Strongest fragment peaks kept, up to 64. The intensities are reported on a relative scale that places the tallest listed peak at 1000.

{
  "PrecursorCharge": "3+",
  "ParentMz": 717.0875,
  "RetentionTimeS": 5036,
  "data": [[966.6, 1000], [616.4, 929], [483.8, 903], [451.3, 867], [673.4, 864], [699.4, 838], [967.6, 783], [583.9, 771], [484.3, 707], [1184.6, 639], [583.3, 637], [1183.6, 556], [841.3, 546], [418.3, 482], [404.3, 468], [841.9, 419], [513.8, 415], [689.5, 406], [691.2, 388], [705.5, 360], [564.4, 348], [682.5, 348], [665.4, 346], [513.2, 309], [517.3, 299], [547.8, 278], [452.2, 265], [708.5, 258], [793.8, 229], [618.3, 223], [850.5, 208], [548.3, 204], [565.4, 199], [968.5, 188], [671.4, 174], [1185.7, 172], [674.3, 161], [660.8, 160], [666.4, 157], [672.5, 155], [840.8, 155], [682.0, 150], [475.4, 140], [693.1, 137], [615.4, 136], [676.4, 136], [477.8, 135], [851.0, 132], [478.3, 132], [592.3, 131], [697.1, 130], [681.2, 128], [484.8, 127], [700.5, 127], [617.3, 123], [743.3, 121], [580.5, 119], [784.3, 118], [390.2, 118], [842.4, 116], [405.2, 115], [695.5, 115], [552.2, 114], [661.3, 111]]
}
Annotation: 451.3 y1, 564.4 y2, 665.4 y3, 966.6 y6, 483.8 y6^2+, 691.2 y11^2+, 404.3 b1, 671.4 b4, 513.8 b8^2+, 1183.6 b10, 592.3 b10^2+, 743.3 b13^2+, 547.8 b9-H2O^2+, 583.3 b10-H2O^2+, 405.2 b1 isotope, 452.2 y1 isotope, 666.4 y3 isotope, 967.6 y6 isotope
Assignment: [+304.2071]-VPLGPGEASAPGFTLK[+304.2071]
Conf.: highly likely, 90%
Calculated mass: 2148.2440 Da
Precursor mass error: -1.5 ppm
Cleavages seen: 8 of 15
Protein: Ferredoxin reductase (KY5_7632c, A0A291QLF3)
Protein positions: 396-411
Taxon: Streptomyces formicae

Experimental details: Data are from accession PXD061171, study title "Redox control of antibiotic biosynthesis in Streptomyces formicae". The biological source of the sample is Streptomyces formicae. Experimental condition: material: whole-cell biomass; medium: SFM agar; time: 5 days growth. Proteolytic enzyme: trypsin. Acquisition details: instrument Orbitrap Eclipse, fragmentation CID. MS2 resolution: low (0.5 m/z tolerance).